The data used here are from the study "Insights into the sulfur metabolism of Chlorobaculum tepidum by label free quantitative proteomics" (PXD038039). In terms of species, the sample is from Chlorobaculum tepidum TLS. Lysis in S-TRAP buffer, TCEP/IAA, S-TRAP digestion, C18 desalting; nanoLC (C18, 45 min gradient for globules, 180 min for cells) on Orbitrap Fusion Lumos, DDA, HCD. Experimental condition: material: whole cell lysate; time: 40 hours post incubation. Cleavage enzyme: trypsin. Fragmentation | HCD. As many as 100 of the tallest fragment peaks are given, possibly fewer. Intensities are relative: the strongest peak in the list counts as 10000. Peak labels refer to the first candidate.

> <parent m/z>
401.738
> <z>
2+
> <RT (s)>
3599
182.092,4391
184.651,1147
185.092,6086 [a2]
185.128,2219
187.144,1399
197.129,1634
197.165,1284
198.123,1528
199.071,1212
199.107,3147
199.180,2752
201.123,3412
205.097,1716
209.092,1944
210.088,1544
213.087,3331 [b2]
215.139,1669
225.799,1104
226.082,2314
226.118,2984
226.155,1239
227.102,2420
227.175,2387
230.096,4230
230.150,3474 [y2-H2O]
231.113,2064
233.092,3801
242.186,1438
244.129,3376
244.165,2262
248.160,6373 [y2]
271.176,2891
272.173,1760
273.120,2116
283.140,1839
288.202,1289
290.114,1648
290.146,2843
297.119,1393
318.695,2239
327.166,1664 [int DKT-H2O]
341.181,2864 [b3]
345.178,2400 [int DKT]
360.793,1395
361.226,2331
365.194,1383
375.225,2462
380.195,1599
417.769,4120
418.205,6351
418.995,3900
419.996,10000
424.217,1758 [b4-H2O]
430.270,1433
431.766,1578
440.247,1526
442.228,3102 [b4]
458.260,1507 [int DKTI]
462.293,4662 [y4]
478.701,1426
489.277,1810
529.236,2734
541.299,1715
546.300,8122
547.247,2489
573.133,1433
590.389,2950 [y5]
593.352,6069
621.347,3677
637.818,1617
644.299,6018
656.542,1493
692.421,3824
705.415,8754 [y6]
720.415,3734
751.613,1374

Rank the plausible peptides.
PDKTITK, strong, 95%

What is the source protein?
2-isopropylmalate synthase (leuA-2, Q8KAP9), residues 23 to 29.

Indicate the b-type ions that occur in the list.
b2, b3 and b4.

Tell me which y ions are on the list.
y2, y4, y5 and y6.

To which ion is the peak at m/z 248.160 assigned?
The peak at m/z 248.160 comes from y2, that is, the last 2 residues (TK), charge 1+.